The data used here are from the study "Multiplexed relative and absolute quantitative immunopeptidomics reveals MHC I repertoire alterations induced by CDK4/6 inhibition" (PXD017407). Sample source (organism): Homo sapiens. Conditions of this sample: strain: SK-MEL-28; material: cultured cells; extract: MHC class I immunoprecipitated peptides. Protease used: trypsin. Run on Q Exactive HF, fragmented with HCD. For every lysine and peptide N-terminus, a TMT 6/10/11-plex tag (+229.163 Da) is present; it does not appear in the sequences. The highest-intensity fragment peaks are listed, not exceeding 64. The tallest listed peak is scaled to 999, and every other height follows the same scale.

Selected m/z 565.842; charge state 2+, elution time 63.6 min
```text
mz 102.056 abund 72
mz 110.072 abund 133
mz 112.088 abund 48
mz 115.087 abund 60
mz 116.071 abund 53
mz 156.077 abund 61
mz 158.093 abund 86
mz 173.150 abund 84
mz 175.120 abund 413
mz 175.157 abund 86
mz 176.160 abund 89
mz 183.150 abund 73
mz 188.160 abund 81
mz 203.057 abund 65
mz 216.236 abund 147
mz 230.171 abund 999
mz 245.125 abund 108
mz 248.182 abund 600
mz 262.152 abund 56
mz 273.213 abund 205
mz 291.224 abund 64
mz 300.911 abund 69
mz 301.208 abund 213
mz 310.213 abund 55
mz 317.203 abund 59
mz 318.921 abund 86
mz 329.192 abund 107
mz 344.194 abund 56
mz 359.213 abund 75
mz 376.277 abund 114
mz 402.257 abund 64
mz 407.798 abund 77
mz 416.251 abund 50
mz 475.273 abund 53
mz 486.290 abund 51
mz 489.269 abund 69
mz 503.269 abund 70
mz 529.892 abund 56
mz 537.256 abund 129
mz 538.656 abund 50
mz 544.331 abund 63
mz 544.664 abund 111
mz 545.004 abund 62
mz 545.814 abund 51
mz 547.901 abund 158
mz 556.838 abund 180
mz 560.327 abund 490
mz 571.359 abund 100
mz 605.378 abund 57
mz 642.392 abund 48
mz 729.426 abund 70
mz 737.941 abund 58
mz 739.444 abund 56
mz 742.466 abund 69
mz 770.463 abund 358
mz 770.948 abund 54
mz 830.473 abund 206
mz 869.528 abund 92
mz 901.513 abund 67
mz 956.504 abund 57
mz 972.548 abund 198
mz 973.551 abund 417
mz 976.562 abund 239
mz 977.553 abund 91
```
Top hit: ATSAPLVSR, 0.99
Mods: only the fixed ones
Calculated mass: 1129.6658 Da
Backbone bonds with an ion: 7 of 8
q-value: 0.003
Precursor neutral mass: 1129.669 Da
Termini: one end was not made by the enzyme
Peak labels: Imm-R-NH3 112.088; y1-NH3 158.093; y1 175.120; tag ion 230.171; y2-NH3 245.125; y2 262.152; a1 273.213; b1 301.208; internal PLV 310.213; y3-NH3 344.194; b2 402.257; p-H2O++ 556.838; b4 560.327; y5 571.359; y6 642.392; y7 729.426; a6 742.466; b6 770.463; y8 830.473; b7 869.528